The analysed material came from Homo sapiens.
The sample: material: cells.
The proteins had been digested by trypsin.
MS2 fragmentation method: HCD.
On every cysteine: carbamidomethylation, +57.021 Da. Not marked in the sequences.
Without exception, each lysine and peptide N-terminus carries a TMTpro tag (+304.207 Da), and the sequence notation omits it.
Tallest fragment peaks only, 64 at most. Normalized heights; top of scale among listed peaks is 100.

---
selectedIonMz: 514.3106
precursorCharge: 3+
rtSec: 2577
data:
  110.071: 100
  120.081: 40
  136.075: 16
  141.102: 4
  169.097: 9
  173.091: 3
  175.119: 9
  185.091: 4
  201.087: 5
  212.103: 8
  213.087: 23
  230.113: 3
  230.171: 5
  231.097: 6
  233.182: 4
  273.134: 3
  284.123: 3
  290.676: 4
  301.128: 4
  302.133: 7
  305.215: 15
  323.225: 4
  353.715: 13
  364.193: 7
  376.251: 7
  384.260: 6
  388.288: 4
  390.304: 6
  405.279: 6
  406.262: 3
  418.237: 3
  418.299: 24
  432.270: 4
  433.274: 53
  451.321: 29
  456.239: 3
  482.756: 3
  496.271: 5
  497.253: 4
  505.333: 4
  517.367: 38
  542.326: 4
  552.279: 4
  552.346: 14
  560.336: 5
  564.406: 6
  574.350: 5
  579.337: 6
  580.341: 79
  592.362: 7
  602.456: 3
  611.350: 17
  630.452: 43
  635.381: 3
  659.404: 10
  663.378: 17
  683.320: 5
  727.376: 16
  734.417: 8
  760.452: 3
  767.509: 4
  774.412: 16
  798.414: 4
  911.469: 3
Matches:
1. LVLHYCK	99%
Modified residues: only the fixed ones
Intensity explained: 41%
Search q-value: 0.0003
Protein: Ubiquitin-like protein ATG12 (ATG12, O94817)
Species: Homo sapiens
Neutral mass: 1539.910 Da
Explained peaks: 110.07 is imm(H); 136.08 is imm(Y); 305.22 is intact tag; 384.26 is b4++; 390.30 is a1+; 418.30 is b1+; 451.32 is y1+; 456.24 is y4++; 517.37 is b2+; 602.46 is a3+; 611.35 is y2+; 630.45 is b3+; 767.51 is b4+; 774.41 is y3+; 911.47 is y4+